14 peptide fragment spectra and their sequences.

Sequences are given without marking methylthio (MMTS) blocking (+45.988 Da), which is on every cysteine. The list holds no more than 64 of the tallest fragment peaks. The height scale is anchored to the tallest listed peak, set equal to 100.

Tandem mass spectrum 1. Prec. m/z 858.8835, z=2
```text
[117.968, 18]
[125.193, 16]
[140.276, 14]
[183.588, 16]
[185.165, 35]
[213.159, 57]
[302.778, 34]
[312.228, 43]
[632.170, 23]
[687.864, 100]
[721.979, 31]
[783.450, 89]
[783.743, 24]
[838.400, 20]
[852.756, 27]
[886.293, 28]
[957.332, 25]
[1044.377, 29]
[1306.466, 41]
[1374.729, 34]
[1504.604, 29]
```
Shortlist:
* LVVVDFSATWCGPCK (prob. 0.90)
Elemental formula: C76H117N17O20S4; Protein match: Thioredoxin (TXN, P10599); Residues whose order the peaks leave open: L1-V2, D5-F6, T9-K15
Assignments: 185.17 (a2), 213.16 (b2), 312.23 (b3), 886.29 (y7), 957.33 (y8), 1044.38 (y9), 1306.47 (y11), 1504.60 (y13)

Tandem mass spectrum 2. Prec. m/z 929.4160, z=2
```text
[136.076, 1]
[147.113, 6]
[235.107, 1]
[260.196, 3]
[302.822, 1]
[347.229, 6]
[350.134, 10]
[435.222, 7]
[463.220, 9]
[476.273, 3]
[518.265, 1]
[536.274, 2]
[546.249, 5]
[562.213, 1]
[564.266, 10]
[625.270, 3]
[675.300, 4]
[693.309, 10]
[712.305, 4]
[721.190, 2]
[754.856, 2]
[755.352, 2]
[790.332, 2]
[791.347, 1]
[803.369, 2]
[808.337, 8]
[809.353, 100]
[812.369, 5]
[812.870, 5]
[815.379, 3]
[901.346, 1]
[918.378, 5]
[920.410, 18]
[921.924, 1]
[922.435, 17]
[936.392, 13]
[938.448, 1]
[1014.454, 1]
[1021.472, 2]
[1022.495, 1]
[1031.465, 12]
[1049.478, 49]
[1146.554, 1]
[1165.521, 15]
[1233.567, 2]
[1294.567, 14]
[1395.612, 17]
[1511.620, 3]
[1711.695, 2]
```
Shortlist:
* YADLTEDQLPSCESLK (prob. 0.99)
Elemental formula: C78H124N18O30S2; Protein match: Phosphoglycerate mutase 1 (PGAM1, P18669); Residues whose order the peaks leave open: Y1-A2
Assignments: 136.08 (imm(Y)), 147.11 (y1), 235.11 (b2), 260.20 (y2), 347.23 (y3), 350.13 (b3), 435.22 (a4), 463.22 (b4), 476.27 (y4), 536.27 (a5), 546.25 (b5-H2O), 564.27 (b5), 625.27 (y5), 675.30 (b6-H2O), 693.31 (b6), 712.31 (y6), 754.86 (y13^2), 755.35 (y13^2 isotope), 790.33 (b7-H2O), 791.35 (y7-H2O), 803.37 (y14-H2O^2), 808.34 (b7), 809.35 (y7), 812.37 (y14^2), 812.87 (y14^2 isotope), 918.38 (b8-H2O), 920.41 (precursor-H2O^2), 922.44 (y8), 936.39 (b8), 1031.47 (b9-H2O), 1049.48 (b9), 1165.52 (y10), 1233.57 (b11), 1294.57 (y11), 1395.61 (y12), 1511.62 (b13), 1711.70 (b15)

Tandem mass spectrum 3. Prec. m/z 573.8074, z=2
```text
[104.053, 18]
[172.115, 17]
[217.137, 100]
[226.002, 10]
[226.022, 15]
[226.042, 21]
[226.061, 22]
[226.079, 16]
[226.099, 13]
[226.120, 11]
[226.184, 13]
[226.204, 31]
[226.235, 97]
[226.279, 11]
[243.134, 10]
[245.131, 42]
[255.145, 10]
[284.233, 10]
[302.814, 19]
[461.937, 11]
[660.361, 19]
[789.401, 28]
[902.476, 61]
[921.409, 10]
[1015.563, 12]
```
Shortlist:
* MLIEDVDALK (prob. 0.90)
Elemental formula: C50H87N11O17S; Protein match: RNA-binding protein 27 (RBM27, Q9P2N5); Residues whose order the peaks leave open: D5-K10
Assignments: 104.05 (imm(M)), 217.14 (a2), 243.13 (int(IE)), 245.13 (b2), 660.36 (y6), 789.40 (y7), 902.48 (y8), 1015.56 (y9)

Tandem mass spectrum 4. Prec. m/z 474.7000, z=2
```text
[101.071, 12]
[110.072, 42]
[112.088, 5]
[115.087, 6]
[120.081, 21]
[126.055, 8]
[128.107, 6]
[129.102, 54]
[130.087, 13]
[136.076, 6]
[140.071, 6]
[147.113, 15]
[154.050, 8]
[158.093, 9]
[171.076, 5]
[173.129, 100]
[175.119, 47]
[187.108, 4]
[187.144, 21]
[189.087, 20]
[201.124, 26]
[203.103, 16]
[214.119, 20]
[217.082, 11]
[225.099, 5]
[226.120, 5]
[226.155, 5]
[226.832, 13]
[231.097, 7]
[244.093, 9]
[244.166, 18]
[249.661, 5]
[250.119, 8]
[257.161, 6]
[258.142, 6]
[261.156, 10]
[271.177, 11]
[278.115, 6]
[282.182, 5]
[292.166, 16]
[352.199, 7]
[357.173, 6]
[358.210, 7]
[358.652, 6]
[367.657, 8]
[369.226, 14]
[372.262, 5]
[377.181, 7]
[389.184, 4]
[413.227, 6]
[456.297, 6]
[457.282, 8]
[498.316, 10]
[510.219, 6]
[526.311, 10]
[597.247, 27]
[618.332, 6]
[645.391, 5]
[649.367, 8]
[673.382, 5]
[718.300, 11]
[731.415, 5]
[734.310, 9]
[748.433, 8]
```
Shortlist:
* TECAEPPR (prob. 0.90)
Elemental formula: C37H61N11O14S2; Protein match: Serine/threonine-protein phosphatase 5 (PPP5C, P53041); Residues whose order the peaks leave open: T1-E2, C3-E5
Assignments: 112.09 (imm(R-NH3)), 158.09 (y1-NH3), 175.12 (y1), 203.10 (a2), 231.10 (b2), 352.20 (y3-NH3), 369.23 (y3), 718.30 (y6)

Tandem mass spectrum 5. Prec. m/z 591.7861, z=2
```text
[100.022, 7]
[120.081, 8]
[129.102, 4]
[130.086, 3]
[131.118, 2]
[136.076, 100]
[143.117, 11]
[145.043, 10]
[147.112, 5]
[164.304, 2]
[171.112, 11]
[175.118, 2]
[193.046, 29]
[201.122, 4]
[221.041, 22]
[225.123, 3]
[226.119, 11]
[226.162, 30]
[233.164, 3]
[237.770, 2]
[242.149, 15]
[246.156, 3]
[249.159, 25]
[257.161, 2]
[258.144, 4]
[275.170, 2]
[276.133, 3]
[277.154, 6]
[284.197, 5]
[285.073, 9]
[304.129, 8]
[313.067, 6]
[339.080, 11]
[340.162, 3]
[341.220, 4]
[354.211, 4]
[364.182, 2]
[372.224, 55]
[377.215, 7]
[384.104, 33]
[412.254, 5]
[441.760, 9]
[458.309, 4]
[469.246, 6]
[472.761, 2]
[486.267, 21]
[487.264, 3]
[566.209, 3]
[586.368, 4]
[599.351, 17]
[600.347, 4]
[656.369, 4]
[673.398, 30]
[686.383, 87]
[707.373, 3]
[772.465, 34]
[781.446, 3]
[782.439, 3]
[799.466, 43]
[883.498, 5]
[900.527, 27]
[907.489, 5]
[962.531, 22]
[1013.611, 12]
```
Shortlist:
* ACYLSINPQK (prob. 0.99)
Elemental formula: C51H83N13O15S2; Residues whose order the peaks leave open: A1-C2
Assignments: 129.10 (y1-H2O), 130.09 (y1-NH3), 136.08 (imm(Y)), 147.11 (y1), 193.05 (a2), 201.12 (int(LS)), 221.04 (b2), 226.12 (int(PQ)), 249.16 (int(YL-CO)), 257.16 (y2-H2O), 258.14 (y2-NH3), 275.17 (y2), 277.15 (int(YL)), 285.07 (int(CY-CO)), 313.07 (int(CY)), 340.16 (int(NPQ)), 354.21 (y3-H2O), 372.22 (y3), 384.10 (b3), 472.76 (y8-H2O^2), 486.27 (y4), 566.21 (b5-H2O), 599.35 (y5), 686.38 (y6), 782.44 (y7-NH3), 799.47 (y7), 962.53 (y8)

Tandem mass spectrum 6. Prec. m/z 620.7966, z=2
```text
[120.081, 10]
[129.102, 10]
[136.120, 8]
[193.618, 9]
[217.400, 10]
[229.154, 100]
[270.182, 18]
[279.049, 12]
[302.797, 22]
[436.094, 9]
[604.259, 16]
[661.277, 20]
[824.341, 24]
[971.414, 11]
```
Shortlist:
* GVLFYGPPGCGK (prob. 0.90)
Elemental formula: C57H85N13O14S2; Protein match: Transitional endoplasmic reticulum ATPase (VCP, P55072); Residues whose order the peaks leave open: G1-L3, P7-K12
Assignments: 120.08 (imm(F)), 129.10 (a2), 270.18 (b3), 604.26 (y6), 661.28 (y7), 824.34 (y8), 971.41 (y9)

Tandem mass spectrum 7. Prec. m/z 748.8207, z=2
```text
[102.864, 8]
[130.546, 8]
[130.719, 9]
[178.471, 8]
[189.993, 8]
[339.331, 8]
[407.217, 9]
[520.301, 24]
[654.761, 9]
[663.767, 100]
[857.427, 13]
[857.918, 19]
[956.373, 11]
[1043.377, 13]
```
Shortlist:
* GLPWSCSADEVMR (prob. 0.90)
Elemental formula: C62H97N17O20S3; Protein match: Heterogeneous nuclear ribonucleoprotein H2 (HNRNPH2, P55795); Residues whose order the peaks leave open: G1-L2, P3-W4, C6-R13
Assignments: 654.76 (y11-H2O^2), 663.77 (y11^2), 956.37 (y8), 1043.38 (y9)

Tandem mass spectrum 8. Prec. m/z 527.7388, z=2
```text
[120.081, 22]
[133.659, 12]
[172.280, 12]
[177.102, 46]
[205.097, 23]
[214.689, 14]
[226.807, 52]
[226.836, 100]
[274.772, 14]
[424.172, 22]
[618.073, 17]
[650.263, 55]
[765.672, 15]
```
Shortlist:
* GFSIPECQK (prob. 0.90)
Elemental formula: C45H71N11O14S2; Protein match: Citrate synthase, mitochondrial (CS, O75390); Residues whose order the peaks leave open: G1-F2, S3-I4, P5-E6, C7-K9
Assignments: 120.08 (imm(F)), 177.10 (a2), 205.10 (b2), 424.17 (y3), 650.26 (y5)

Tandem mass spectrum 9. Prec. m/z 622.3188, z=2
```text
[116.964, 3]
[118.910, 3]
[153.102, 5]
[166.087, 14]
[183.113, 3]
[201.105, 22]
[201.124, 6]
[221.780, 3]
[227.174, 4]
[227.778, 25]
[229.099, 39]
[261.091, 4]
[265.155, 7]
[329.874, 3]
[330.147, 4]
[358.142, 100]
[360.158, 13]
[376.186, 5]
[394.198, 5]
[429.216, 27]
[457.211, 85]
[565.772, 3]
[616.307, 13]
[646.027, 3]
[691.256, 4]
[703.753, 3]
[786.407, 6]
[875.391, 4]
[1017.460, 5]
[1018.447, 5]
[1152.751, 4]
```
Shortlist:
* ILAAALTECHR (prob. 0.90)
Elemental formula: C52H90N16O15S2; Protein match: Ran GTPase-activating protein 1 (RANGAP1, P46060); Residues whose order the peaks leave open: A5-L6, T7-R11
Assignments: 227.17 (b2), 565.77 (y10^2), 691.26 (y5), 875.39 (y7), 1017.46 (y9)

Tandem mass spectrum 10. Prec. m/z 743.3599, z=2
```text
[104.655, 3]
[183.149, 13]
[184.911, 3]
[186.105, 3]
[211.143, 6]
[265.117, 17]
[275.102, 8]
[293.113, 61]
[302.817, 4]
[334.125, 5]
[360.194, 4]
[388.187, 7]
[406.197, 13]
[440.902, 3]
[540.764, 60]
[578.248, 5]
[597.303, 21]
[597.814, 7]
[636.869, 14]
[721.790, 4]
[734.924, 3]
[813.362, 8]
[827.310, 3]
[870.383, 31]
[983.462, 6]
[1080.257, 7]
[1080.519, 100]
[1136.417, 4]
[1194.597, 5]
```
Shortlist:
* EYLPIGGLAEFCK (prob. 0.90)
Elemental formula: C68H104N14O19S2; Protein match: Aspartate aminotransferase, mitochondrial (GOT2, P00505); Residues whose order the peaks leave open: E1-Y2, G7-K13
Assignments: 183.15 (int(LP-CO)), 211.14 (int(LP)), 265.12 (a2), 275.10 (b2-H2O), 293.11 (b2), 388.19 (b3-H2O), 406.20 (b3), 540.76 (y10^2), 597.30 (y11^2), 813.36 (y7), 870.38 (y8), 983.46 (y9), 1080.52 (y10)

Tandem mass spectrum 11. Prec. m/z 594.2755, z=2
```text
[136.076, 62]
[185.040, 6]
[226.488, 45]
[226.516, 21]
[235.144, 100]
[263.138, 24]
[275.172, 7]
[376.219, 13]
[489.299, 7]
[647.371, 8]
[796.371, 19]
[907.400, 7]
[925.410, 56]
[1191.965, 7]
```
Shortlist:
* YVECSALTQK (prob. 0.99)
Elemental formula: C50H82N12O17S2; Residues whose order the peaks leave open: Y1-V2, S5-A6, Q9-K10
Assignments: 136.08 (imm(Y)), 235.14 (a2), 263.14 (b2), 275.17 (y2), 376.22 (y3), 489.30 (y4), 647.37 (y6), 796.37 (y7), 907.40 (y8-H2O), 925.41 (y8)

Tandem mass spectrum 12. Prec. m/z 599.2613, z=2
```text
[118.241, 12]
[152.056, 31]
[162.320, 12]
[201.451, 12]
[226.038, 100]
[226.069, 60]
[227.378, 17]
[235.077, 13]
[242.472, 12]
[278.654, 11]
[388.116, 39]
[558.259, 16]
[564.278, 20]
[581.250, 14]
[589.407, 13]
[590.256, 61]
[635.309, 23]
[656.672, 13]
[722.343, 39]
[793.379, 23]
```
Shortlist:
* QEM(ox)ASASSSQR (prob. 0.90)
Elemental formula: C44H76N16O21S; Residues whose order the peaks leave open: Q1-M3, S7-R11
Assignments: 388.12 (b3-NH3), 564.28 (y5), 590.26 (precursor-H2O^2), 635.31 (y6), 722.34 (y7), 793.38 (y8)

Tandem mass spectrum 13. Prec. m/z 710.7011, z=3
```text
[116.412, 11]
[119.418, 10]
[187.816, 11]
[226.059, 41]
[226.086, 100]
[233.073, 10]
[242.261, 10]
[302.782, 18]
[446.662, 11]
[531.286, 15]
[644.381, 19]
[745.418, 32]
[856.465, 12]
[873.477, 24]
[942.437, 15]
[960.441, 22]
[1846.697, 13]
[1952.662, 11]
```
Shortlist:
* IFCVHGGLSPSIQTLDQIR (prob. 0.90)
Elemental formula: C93H152N26O27S2; Protein match: Serine/threonine-protein phosphatase 4 catalytic subunit (PPP4C, P60510); Residues whose order the peaks leave open: I1-S9, P10-I12, T14-L15, D16-R19
Assignments: 531.29 (y4), 745.42 (y6), 873.48 (y7), 942.44 (b9-H2O), 960.44 (b9)

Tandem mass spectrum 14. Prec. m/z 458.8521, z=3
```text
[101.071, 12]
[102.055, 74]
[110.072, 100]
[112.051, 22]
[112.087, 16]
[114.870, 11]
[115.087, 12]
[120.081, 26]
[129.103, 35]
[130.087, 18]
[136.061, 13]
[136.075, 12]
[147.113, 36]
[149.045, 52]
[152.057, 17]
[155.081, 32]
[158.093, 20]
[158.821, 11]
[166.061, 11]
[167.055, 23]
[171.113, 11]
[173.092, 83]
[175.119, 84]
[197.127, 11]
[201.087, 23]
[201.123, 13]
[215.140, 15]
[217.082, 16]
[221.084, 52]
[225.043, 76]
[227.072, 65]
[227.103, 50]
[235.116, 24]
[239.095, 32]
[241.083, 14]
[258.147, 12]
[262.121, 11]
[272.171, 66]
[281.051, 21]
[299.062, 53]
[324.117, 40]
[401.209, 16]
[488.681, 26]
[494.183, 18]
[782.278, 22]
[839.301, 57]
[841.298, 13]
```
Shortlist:
* AETPHGAEEECR (prob. 0.99)
Elemental formula: C53H83N17O22S2; Protein match: Transforming acidic coiled-coil-containing protein 3 (TACC3, Q9Y6A5); Residues whose order the peaks leave open: A1-E2, T3-P4, A7-E10
Assignments: 102.06 (imm(E)), 110.07 (imm(H)), 112.09 (imm(R-NH3)), 158.09 (y1-NH3), 173.09 (a2), 175.12 (y1), 201.09 (b2), 324.12 (y2), 488.68 (y8^2), 782.28 (y6), 839.30 (y7)

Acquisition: Sample from Homo sapiens. The study introduces a peroxisome-targeted 3XHA epitope tag (PEROXO-Tag) and an anti-HA immunoprecipitation workflow for rapid isolation of peroxisomes from HEK293T cells, characterised by proteomics. Sample details: strain: HEK293T; material: whole-cell lysate; extract: none (whole-cell digest); pool: Control-PEROXO and HA-PEROXO cells combined, high pH fractionated. Protease for the digest: trypsin. The data come from Q Exactive HF-X.